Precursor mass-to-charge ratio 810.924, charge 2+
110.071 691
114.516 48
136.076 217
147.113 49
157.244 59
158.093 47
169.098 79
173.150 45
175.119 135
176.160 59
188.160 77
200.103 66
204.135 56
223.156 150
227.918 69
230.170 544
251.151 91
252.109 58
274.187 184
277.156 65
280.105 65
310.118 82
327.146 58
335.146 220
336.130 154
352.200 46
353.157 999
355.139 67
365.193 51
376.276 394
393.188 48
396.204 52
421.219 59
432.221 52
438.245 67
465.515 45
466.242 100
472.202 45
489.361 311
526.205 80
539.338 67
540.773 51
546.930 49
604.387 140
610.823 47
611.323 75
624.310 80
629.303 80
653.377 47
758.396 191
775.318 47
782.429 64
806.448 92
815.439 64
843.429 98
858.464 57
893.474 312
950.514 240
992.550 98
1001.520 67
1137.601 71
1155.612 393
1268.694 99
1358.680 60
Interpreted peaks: immonium H (110.071) | immonium Y (136.076) | internal HI-CO (223.156) | cleaved tag (230.170) | internal HI (251.151) | internal NH (252.109) | internal IY (277.156) | b3-H2O (335.146) | b3-NH3 (336.130) | b3 (353.157) | internal NHI (365.193) | y1 (376.276) | a4 (438.245) | b4 (466.242) | y2 (489.361) | y3 (604.387) | b5 (629.303) | y5 (806.448) | y6 (893.474) | y7 (992.550) | y8-H2O (1137.601) | y8 (1155.612) | y9 (1268.694)
Likeliest peptide: TNHIYVSSDDIK(tmt)
Confidence: 0.99
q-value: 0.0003; Observed mass: 1619.833 Da

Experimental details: Derived from Homo sapiens. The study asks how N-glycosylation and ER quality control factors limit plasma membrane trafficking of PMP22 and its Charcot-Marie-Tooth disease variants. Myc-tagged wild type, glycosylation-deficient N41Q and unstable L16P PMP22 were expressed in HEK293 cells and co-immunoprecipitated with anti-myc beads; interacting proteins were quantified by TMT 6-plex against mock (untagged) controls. Recorded for this sample: strain: HEK293; material: cell lysate; treatment: anti-myc co-immunoprecipitation (PMP22 bait); extract: anti-myc immunoprecipitate; method: TMT 6-plex, MudPIT LC-MS/MS. Enzyme: trypsin. Fragmentation = HCD.